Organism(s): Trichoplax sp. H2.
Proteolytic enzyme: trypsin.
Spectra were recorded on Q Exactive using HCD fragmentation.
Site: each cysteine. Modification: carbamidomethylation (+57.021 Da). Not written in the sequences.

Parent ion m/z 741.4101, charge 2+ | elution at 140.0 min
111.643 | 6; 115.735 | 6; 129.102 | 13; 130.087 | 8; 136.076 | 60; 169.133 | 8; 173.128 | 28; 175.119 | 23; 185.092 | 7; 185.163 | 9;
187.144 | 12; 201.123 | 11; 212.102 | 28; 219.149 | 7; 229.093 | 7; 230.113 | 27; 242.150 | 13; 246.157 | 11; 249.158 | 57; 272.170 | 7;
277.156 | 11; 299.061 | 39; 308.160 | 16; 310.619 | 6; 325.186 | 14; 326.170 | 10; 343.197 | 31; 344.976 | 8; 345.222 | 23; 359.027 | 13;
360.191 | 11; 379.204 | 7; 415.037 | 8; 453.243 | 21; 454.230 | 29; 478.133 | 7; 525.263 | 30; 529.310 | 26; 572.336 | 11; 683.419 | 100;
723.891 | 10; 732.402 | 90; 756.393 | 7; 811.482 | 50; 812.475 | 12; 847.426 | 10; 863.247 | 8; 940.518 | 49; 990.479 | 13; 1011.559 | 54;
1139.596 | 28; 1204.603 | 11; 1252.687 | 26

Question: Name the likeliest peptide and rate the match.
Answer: QTLQAEQPLQVAR
Confidence: firm
Could also be: n/a

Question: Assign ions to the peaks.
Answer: 683.419 [y6], 732.402 [parent-H2O++], 1011.559 [y9], 811.482 [y7], 940.518 [y8], 343.197 [b3], 525.263 [b5-NH3], 454.230 [b4-NH3], 1139.596 [y10], 212.102 [b2-H2O], 230.113 [b2], 1252.687 [y11], 175.119 [y1], 345.222 [y3], 453.243 [b4-H2O], 325.186 [b3-H2O], 242.150 [internal LQ], 246.157 [y2], 326.170 [b3-NH3]

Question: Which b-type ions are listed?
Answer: b2 and b3.